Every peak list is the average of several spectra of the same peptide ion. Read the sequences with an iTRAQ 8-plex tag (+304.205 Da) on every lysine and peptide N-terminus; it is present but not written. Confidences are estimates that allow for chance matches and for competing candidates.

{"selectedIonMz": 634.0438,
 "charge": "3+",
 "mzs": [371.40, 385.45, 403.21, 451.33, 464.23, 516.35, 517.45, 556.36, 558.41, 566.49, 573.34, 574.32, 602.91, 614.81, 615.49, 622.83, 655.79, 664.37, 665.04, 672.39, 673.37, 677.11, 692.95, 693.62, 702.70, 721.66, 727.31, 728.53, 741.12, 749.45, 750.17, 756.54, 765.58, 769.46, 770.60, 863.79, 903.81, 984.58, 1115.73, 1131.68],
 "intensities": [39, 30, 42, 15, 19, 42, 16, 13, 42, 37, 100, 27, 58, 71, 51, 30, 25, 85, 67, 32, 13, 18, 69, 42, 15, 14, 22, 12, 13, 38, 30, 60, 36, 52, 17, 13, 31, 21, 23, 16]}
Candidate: VLGIEGIELVGINNR
Confidence: 99%
Molecular formula: C77[13C]7H146N23[15N]O25; Theoretical neutral mass: 1899.1096 Da; Order not shown by the fragments: V1-E8
Fragment matches: y5 at 573.34, b10^2 or y12^2 at 664.37, b9^2 at 614.81, y3 at 403.21, y4 at 516.35, b8^2 at 558.41, y6 at 672.39, b8 at 1115.73, b3-H2O or y5-NH3 at 556.36, b14^2 at 863.79, y6+i at 673.37

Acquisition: The material is from Arabidopsis thaliana. Peptides were fragmented with CID. Fragment tolerance: 0.5 m/z.